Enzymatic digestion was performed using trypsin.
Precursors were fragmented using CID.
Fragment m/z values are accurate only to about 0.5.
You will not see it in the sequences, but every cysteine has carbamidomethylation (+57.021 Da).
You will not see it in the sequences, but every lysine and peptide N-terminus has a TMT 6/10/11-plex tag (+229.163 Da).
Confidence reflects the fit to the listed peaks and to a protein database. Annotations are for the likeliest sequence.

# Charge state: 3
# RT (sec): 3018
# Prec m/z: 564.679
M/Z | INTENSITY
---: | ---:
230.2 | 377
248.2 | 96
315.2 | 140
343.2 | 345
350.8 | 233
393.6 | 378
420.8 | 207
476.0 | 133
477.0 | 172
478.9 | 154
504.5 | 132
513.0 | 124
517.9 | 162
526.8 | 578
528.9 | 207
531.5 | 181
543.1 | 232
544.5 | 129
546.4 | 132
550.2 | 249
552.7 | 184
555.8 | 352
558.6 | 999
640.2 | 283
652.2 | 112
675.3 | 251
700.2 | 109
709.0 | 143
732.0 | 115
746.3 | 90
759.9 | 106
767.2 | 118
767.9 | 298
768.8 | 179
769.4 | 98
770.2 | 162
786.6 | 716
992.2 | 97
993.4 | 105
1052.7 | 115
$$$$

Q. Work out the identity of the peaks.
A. y5 = 543.1, y6 +P = 640.2, y11(2+) = 675.3, b1 +L = 343.2, b2(2+) +K = 350.8, b6 = 1052.7, b6(2+) = 526.8, b11(2+) = 759.9, b6-H2O(2+) = 517.9, a1 = 315.2, a3 = 769.4, prec-H2O(3+) = 558.6

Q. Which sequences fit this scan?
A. LKPPGTPPPSSR
P(correct): 0.98
Could also be: n/a

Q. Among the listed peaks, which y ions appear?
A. y5, y6 and y11.

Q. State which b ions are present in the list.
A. b1, b2, b6 and b11.

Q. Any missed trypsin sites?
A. None present.